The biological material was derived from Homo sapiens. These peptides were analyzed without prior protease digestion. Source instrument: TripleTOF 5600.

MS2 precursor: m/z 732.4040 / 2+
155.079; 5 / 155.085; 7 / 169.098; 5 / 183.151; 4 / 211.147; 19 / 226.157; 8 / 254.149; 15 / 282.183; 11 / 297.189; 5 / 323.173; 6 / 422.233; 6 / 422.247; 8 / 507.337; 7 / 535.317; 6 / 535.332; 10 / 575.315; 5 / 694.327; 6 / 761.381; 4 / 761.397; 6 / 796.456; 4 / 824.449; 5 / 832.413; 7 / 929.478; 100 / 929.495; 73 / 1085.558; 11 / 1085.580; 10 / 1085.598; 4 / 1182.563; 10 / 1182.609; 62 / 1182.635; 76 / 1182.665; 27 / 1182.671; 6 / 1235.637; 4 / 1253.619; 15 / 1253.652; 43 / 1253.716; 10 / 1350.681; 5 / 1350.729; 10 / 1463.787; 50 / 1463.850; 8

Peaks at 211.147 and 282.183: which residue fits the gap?
They sit 71.036 apart, and that matches alanine (A) (residue mass 71.037).

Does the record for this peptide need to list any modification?
No, none to report.

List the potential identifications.
1. LPAPGVPAWAREIS: 99%

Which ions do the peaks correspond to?
- y8, 929.48
- y11, 1182.64
- y12, 1253.65
- b2, 211.15
- internal PGV, 254.15
- b3, 282.18
- y13, 1350.73
- y10, 1085.58
- b6, 535.32
- y6, 761.40
- internal PAPG, 323.17
- y5, 575.32
- internal PA, 169.10
- a2, 183.15
- y12-H2O, 1235.64

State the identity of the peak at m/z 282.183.
The peak at m/z 282.183 is assigned to b3, which represents the first 3 residues (LPA), charge 1+.

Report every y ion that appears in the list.
y5, y6, y8, y10, y11, y12 and y13.

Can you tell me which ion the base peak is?
m/z 929.478 represents y8, namely the last 8 residues (PAWAREIS), charge 1+.